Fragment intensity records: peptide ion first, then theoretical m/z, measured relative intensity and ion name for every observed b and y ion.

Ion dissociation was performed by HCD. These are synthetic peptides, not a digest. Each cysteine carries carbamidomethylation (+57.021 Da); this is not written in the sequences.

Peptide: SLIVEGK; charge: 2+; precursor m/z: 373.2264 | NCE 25
545.329 : 100 (y5)
432.245 : 37 (y4)
201.123 : 31 (b2)
333.177 : 19 (y3)
204.134 : 18 (y2)
273.168 : 5 (y5++)
314.207 : 4 (b3)
658.413 : 2 (y6)
147.113 : 2 (y1)
329.710 : 2 (y6++)
413.276 : 1 (b4)
599.340 : 1 (b6)

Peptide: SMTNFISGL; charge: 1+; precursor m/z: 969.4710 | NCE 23
694.323 : 100 (b6)
581.239 : 98 (b5)
781.355 : 32 (b7)
838.376 : 18 (b8)
751.398 : 16 (y7)
536.308 : 13 (y5)
434.170 : 8 (b4)
389.239 : 7 (y4)
276.155 : 5 (y3)
219.080 : 2 (b2)

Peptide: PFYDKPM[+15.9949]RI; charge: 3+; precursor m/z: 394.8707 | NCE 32
532.291 : 100 (y4)
775.413 : 27 (y6)
469.742 : 25 (y7++)
245.128 : 24 (b2)
660.386 : 22 (y5)
330.697 : 20 (y5++)
543.276 : 13 (y8++)
388.210 : 11 (y6++)
266.649 : 9 (y4++)
435.238 : 8 (y3)
523.219 : 7 (b4)
288.203 : 7 (y2)
938.476 : 4 (y7)
408.192 : 4 (b3)
132.102 : 2 (y1)
651.314 : 2 (b5)

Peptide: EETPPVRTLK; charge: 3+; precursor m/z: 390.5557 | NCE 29
405.763 : 100 (y7++)
713.467 : 91 (y6)
357.237 : 70 (y6++)
616.414 : 11 (y5)
147.113 : 9 (y1)
456.287 : 8 (y8++)
810.520 : 4 (y7)
259.092 : 4 (b2)
517.346 : 2 (y4)
308.711 : 1 (y5++)
260.197 : 1 (y2)

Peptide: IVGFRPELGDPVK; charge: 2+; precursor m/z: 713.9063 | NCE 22
343.234 : 100 (y3)
1084.579 : 85 (b10)
147.113 : 12 (y1)
1280.700 : 12 (b12)
799.446 : 7 (b7)
607.830 : 7 (y11++)
591.319 : 6 (b11++)
628.366 : 5 (y6)
573.351 : 4 (b5)
657.364 : 4 (y12++)
1214.653 : 3 (y11)
213.160 : 3 (b2)
854.462 : 3 (y8)

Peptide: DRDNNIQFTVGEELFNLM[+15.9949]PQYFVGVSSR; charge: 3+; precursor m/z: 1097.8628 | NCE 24
1139.584 : 100 (y10)
1003.459 : 47 (b8)
1003.484 : 47 (b17++)
349.183 : 33 (y3)
570.296 : 32 (y10++)
505.273 : 29 (y5)
1286.620 : 24 (y11)
1203.575 : 20 (b10)
751.410 : 14 (y7)
643.814 : 14 (y11++)
604.341 : 13 (y6)
728.332 : 13 (b6)
856.391 : 12 (b7)
759.845 : 9 (b13++)
1513.747 : 9 (y13)
914.473 : 9 (y8)
946.942 : 8 (b16++)
1399.704 : 8 (y12)
1077.002 : 7 (b18++)
1104.507 : 7 (b9)
816.387 : 6 (b14++)
889.921 : 6 (b15++)
1389.639 : 5 (b12)
700.356 : 5 (y12++)
1631.766 : 5 (b14)
830.911 : 4 (y14++)
1518.682 : 4 (b13)
1472.203 : 4 (b25++)
1778.834 : 4 (b15)
757.377 : 4 (y13++)
1045.007 : 4 (y18++)
1660.815 : 4 (y14)
448.251 : 3 (y4)
262.151 : 3 (y2)
695.323 : 3 (b12++)
1344.624 : 3 (b22++)
175.119 : 3 (y1)
887.453 : 3 (y15++)
1042.532 : 3 (y9)
1260.597 : 3 (b11)
1094.541 : 2 (y19++)
1271.089 : 2 (b21++)
1189.558 : 2 (b20++)
272.135 : 2 (b2)
552.757 : 2 (b9++)

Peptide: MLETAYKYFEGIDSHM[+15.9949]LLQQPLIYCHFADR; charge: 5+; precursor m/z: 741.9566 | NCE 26
245.132 : 100 (b2)
646.316 : 95 (y10++)
968.404 : 29 (y7)
715.684 : 26 (y17+++)
175.119 : 24 (y1)
374.174 : 24 (b3)
645.310 : 19 (y5)
541.248 : 17 (y8++)
484.706 : 17 (y7++)
1081.488 : 17 (y8)
805.341 : 17 (y6)
810.728 : 16 (y20+++)
710.346 : 15 (y11++)
887.459 : 13 (y14++)
431.213 : 13 (y10+++)
508.251 : 13 (y4)
774.375 : 12 (y12++)
1000.481 : 11 (b8)
1291.625 : 9 (y10)
960.977 : 9 (y15++)
853.742 : 9 (y21+++)
754.026 : 8 (y18+++)
403.174 : 7 (y6++)
1144.042 : 7 (b19++)
830.917 : 7 (y13++)
957.119 : 7 (y23+++)
805.717 : 6 (b20+++)
597.790 : 6 (y9++)
475.222 : 6 (b4)
546.259 : 6 (b5)
361.183 : 5 (y3)
709.323 : 5 (b6)
323.159 : 4 (y5++)
181.095 : 2 (y3++)